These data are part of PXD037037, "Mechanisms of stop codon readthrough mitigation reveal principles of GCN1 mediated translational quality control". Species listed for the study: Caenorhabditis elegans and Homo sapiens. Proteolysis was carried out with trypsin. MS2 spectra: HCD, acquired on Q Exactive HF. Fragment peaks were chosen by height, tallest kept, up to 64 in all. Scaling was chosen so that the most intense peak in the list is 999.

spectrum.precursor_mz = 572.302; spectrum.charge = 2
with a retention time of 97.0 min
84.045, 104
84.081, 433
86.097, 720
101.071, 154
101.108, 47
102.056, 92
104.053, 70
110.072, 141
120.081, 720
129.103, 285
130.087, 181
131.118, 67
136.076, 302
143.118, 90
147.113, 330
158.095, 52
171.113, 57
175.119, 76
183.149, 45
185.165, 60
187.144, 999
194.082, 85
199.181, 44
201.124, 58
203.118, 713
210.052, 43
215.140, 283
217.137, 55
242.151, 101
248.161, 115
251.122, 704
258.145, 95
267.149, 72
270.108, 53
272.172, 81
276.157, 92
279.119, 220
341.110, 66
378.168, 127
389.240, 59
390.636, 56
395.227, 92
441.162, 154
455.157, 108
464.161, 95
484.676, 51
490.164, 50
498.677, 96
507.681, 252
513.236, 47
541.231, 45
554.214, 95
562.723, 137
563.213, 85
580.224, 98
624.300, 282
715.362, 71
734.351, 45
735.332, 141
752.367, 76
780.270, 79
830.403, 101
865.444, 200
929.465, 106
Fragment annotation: {"y1 +K": 147.113, "y2 +E": 276.157, "y3 +I": 389.240, "y5 +YY": 715.362, "y6 +D": 830.403, "y7 +V": 929.465, "b2 +TL": 215.140, "y1-H2O": 129.103, "y1-NH3": 130.087, "y2-H2O": 258.145, "a2": 187.144, "internal-VDY": 378.168, "internal-VDYY": 541.231, "Imm-E-H2O": 84.045, "Imm-K-NH3": 84.081, "Imm-L/I": 86.097, "Imm-K": 101.108, "Imm-E": 102.056, "Imm-Y": 136.076}
Proposed sequence: TLVDYYIEK (0.99)
Modified residues: none | Elemental formula: C54H82N10O17 | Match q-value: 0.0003 | Species: Caenorhabditis elegans